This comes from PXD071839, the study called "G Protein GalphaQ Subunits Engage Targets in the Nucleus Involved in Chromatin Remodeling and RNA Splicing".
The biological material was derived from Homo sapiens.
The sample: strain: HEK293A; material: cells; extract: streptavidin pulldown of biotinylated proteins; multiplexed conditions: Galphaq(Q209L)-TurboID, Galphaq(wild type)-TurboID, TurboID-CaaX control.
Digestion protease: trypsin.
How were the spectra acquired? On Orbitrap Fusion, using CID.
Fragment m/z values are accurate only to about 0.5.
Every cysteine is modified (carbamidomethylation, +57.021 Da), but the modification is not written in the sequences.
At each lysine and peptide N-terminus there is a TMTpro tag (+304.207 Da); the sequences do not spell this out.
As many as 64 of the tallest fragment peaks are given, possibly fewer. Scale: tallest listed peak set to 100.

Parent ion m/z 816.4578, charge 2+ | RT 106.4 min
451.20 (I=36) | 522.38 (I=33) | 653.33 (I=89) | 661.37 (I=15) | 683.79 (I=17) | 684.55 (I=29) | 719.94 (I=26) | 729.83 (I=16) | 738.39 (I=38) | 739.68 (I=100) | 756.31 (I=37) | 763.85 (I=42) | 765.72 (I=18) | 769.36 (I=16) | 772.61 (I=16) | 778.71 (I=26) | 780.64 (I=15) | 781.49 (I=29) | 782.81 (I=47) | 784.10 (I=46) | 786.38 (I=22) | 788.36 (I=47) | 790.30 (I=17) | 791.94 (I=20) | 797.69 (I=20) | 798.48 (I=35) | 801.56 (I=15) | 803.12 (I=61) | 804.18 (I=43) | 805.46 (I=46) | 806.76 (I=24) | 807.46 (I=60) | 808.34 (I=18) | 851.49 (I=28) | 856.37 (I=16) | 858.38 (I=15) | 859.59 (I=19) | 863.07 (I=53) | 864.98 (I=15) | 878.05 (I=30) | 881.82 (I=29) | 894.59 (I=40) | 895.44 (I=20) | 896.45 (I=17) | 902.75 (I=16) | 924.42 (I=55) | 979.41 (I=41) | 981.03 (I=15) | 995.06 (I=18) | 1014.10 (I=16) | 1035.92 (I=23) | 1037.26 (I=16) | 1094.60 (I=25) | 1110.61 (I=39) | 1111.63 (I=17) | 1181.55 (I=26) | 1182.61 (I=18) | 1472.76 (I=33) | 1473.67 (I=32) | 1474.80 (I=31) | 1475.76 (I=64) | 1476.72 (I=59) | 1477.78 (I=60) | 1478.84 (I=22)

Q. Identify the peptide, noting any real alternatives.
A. SCSVLQMAK (secure, 99%)

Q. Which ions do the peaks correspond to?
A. 451.20 [y1] | 522.38 [y2] | 653.33 [y3] | 781.49 [y4] | 894.59 [y5] | 738.39 [b4] | 851.49 [b5] | 979.41 [b6] | 1110.61 [b7] | 1181.55 [b8] | 807.46 [precursor-H2O²⁺] | 895.44 [y5 13C] | 1111.63 [b7 13C] | 1182.61 [b8 13C]

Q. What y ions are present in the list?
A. y1, y2, y3, y4 and y5.